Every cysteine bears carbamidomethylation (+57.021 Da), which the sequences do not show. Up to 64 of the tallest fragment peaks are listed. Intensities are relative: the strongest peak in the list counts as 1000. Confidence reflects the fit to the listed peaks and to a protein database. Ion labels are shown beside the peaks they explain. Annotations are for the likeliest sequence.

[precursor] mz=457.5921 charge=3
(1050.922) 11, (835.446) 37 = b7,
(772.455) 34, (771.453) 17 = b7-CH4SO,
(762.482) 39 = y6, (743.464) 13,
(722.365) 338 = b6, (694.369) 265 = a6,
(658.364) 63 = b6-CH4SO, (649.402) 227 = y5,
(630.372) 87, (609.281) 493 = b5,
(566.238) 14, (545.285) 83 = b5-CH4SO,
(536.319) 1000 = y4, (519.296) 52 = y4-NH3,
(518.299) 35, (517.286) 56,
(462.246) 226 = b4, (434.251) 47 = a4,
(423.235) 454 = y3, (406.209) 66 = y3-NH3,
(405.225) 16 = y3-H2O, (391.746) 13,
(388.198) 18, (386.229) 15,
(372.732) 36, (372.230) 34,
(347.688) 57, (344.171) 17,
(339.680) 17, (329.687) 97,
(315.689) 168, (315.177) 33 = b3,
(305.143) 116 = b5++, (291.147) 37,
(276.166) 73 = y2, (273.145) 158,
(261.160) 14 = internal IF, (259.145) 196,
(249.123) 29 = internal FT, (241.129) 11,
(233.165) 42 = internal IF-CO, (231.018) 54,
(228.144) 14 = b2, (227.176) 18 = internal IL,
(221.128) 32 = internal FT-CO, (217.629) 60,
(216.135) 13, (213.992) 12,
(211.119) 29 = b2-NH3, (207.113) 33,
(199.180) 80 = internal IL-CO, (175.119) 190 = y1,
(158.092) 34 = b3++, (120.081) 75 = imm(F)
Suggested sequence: ARSFM(+15.99)ILIFTR
Assignment confidence: very high, 99%
Other possibilities: none found
Elemental formula: C63H103N17O15S | Error: +0.3 ppm | Backbone bonds with an ion: 9 of 10 | Protein: GTPase IMAP family member 4 (GIMAP4, Q9NUV9) | Organism: Homo sapiens | Precursor neutral mass: 1369.754 Da | Residues whose order the peaks leave open: A1-R2

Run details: The sample comes from Homo sapiens. The peptides result from digestion with trypsin. Fragmentation was carried out by HCD.